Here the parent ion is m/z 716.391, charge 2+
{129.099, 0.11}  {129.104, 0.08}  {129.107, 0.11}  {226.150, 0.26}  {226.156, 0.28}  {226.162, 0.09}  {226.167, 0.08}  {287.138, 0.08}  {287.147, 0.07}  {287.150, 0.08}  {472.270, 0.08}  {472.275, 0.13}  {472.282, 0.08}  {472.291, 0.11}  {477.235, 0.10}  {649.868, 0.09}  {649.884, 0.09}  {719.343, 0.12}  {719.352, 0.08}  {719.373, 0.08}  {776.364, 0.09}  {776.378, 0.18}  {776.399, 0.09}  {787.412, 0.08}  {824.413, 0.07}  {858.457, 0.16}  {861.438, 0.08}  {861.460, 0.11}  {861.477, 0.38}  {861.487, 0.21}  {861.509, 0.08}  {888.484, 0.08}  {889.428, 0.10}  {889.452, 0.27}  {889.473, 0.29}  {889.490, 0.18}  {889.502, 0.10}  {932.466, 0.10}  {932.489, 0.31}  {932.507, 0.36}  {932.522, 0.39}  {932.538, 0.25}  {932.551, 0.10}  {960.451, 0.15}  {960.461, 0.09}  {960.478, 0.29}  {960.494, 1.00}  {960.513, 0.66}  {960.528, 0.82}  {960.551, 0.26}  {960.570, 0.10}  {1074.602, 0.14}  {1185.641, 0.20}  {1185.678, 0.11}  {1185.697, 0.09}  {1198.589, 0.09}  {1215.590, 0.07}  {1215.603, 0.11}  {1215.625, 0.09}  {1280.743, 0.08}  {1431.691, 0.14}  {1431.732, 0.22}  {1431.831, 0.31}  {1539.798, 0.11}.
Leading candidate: [+42.0106]-MFRIEGLAPKLD
Chance of being right: 99%
Modifications: acetylation on the N-terminus
Calculated mass: 1430.7592 Da
Explained intensity: 21%
Bond coverage: 6 of 11
Observed mass: 1430.767 Da
What each peak is: 472.275 -> y4 | 649.868 -> b11 2+ | 719.352 -> b5 | 776.378 -> b6 | 861.460 -> a7 | 889.452 -> b7 | 932.507 -> a8 | 960.494 -> b8 | 1185.641 -> b10

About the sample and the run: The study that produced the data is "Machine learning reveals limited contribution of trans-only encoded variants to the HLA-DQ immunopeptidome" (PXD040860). Species sampled: Homo sapiens. Sample conditions: run type: fraction series; strain: IHW09063; material: HLA-homozygous B lymphoblastoid cells; medium: RPMI with 15% fetal bovine serum and sodium pyruvate; extract: HLA-DQ-bound peptides (SPVL3 antibody affinity eluate); fraction: RP-HPLC fraction 25. Data were acquired on peptides that had not been treated with a protease. The peptides were measured on TripleTOF 5600.